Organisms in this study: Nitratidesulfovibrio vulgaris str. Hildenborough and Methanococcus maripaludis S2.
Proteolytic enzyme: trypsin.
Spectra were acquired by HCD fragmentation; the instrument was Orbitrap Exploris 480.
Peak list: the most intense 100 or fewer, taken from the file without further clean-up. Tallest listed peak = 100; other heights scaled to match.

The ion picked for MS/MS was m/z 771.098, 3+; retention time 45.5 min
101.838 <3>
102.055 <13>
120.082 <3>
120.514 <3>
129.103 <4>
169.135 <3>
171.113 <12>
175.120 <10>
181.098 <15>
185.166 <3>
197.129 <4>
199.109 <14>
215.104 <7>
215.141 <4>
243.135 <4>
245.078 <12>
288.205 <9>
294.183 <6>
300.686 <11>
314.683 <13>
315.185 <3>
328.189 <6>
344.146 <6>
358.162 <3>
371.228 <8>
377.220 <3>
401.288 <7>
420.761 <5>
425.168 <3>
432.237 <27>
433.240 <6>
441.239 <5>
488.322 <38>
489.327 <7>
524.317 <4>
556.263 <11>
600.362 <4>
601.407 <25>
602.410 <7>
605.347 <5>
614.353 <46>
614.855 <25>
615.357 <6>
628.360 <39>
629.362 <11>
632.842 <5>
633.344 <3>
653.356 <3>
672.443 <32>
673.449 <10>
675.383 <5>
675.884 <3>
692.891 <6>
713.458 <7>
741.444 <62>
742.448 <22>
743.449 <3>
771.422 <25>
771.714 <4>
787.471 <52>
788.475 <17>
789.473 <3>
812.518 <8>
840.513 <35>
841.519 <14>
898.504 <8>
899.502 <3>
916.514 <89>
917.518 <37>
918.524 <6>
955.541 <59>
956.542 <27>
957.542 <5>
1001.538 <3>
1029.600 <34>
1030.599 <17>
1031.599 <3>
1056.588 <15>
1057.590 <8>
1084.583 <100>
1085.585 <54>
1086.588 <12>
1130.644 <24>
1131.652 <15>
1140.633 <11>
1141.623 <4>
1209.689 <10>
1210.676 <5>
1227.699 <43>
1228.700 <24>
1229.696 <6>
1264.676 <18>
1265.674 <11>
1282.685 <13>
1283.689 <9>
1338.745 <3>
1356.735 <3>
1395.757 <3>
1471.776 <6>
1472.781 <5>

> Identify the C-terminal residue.
Arginine, R.

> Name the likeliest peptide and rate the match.
RFQPVLVDEPTIEDAISILR
Conf.: 99%

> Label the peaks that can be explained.
* 102.06 = imm(E)
* 120.08 = imm(F)
* 169.14 = PV-CO internal
* 171.11 = PT-CO internal
* 175.12 = y1
* 181.10 = PT-H2O internal
* 197.13 = PV internal
* 199.11 = PT internal
* 215.10 = VD internal
* 215.14 = TI internal
* 243.14 = IE internal
* 245.08 = DE internal
* 288.21 = y2
* 314.68 = b5++
* 315.19 = b5++ iso1
* 328.19 = LVD internal
* 344.15 = VDE internal
* 358.16 = IED internal
* 371.23 = b6++
* 401.29 = y3
* 420.76 = b7++
* 432.24 = b3
* 433.24 = b3 iso1
* 441.24 = EPTI internal
* 488.32 = y4
* 489.33 = y4 iso1
* 556.26 = PTIED internal
* 600.36 = a5
* 601.41 = y5
* 602.41 = y5 iso1
* 605.35 = y11-H2O++
* 614.35 = y11++
* 614.86 = y11++ iso1
* 615.36 = y11++ iso2
* 628.36 = b5
* 629.36 = b5 iso1
* 632.84 = b11-H2O++
* 633.34 = b11-H2O++ iso1
* 653.36 = PVLVDE internal
* 672.44 = y6
* 673.45 = y6 iso1
* 741.44 = b6
* 742.45 = b6 iso1
* 743.45 = b6 iso2
* 787.47 = y7
* 788.48 = y7 iso1
* 789.47 = y7 iso2
* 812.52 = a7
* 840.51 = b7
* 841.52 = b7 iso1
* 898.50 = y8-H2O
* 899.50 = y8-H2O iso1
* 916.51 = y8
* 917.52 = y8 iso1
* 918.52 = y8 iso2
* 955.54 = b8
* 956.54 = b8 iso1
* 957.54 = b8 iso2
* 1029.60 = y9
* 1030.60 = y9 iso1
* 1031.60 = y9 iso2
* 1056.59 = a9
* 1057.59 = a9 iso1
* 1084.58 = b9
* 1085.59 = b9 iso1
* 1086.59 = b9 iso2
* 1130.64 = y10
* 1131.65 = y10 iso1
* 1209.69 = y11-H2O
* 1210.68 = y11-NH3
* 1227.70 = y11
* 1228.70 = y11 iso1
* 1229.70 = y11 iso2
* 1264.68 = b11-H2O
* 1265.67 = b11-H2O iso1
* 1282.69 = b11
* 1283.69 = b11 iso1
* 1356.74 = y12
* 1395.76 = b12
* 1471.78 = y13
* 1472.78 = y13 iso1

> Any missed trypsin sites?
1, namely after R1.

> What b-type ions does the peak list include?
b3, b5, b6, b7, b8, b9, b11 and b12.